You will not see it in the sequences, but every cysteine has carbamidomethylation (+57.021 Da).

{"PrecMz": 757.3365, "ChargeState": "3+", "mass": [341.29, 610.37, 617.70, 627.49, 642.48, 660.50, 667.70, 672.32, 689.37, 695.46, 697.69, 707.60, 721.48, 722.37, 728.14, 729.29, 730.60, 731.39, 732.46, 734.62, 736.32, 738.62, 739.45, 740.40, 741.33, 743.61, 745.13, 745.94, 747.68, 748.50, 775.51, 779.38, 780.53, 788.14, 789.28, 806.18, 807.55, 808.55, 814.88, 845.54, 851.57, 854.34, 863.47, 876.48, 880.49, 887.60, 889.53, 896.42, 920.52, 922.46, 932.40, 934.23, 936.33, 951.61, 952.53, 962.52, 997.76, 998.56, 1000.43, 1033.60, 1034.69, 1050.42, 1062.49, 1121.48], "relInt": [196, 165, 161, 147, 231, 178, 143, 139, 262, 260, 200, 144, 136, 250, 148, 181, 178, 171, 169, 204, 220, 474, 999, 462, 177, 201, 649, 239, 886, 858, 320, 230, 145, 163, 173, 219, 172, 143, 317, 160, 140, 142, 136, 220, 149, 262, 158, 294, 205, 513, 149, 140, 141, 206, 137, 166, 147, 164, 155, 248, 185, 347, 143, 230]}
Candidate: GEYEYFM(ox)DPFVNTETNIGK
Est. probability: 0.90
Molecular formula: C102H144N22O35S
Precursor mass error: -0.4 ppm
Share of listed intensity explained: 12%
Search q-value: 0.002
Observed mass: 2268.988 Da
Matched peaks:
814.88,y14++
896.42,y15++
876.48,y8
920.52,b15++
697.69,b11++
789.28,b6
610.37,y11++
1062.49,b18++
936.33,b7

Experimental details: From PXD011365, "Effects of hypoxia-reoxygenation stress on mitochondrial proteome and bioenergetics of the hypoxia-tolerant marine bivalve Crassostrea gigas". The sample was sourced from Magallana gigas. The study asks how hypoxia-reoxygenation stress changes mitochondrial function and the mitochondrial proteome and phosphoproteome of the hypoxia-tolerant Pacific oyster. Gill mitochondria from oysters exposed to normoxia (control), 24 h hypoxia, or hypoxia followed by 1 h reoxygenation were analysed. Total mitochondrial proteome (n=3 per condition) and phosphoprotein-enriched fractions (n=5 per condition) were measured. Sample conditions: material: gill mitochondria; extract: phosphoprotein-enriched mitochondrial proteins. The digest was prepared with trypsin. Expect fragment mass errors of up to 0.5 m/z.